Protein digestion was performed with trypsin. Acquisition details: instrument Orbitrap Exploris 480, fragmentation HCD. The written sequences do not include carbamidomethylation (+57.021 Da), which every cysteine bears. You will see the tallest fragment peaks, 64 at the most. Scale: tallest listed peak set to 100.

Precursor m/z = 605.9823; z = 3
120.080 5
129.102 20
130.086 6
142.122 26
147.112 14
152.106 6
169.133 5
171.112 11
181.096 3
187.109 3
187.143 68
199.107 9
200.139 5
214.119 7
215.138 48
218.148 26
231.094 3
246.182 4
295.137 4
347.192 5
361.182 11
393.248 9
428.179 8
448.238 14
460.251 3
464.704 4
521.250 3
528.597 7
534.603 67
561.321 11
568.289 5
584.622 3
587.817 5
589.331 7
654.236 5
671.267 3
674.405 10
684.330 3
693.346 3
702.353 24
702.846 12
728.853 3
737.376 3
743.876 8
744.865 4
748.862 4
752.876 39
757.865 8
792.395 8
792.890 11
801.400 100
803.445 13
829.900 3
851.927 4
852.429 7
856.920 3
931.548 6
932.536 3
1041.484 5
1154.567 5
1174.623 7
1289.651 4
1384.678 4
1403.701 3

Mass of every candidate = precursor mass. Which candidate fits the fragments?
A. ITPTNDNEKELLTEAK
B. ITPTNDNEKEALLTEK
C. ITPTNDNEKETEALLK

Option A, ITPTNDNEKELLTEAK.

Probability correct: 0.99
Peak assignments:
y(1): 147.112
y(2): 218.148
y(3): 347.192
y(4): 448.238
y(5): 561.321
y(6): 674.405
y(7): 803.445
y(8): 931.548
y(10): 1174.623
y(10)^2: 587.817
y(11): 1289.651
y(12): 1403.701
y(12)^2: 702.353
y(13)^2: 752.876
y(14)^2: 801.400
y(14)^3: 534.603
y(15)^2: 851.927
y(15)^3: 568.289
b(2): 215.138
y(1)-H2O: 129.102
y(1)-NH3: 130.086
y(2)-H2O: 200.139
y(12)-H2O^2: 693.346
y(13)-H2O^2: 743.876
y(14)-H2O^2: 792.395
y(14)-NH3^2: 792.890
a(2): 187.143
internal TP-CO: 171.112
internal TP-H2O: 181.096
internal TP: 199.107
internal TE: 231.094
internal PTND: 428.179
y(15)^2+i: 852.429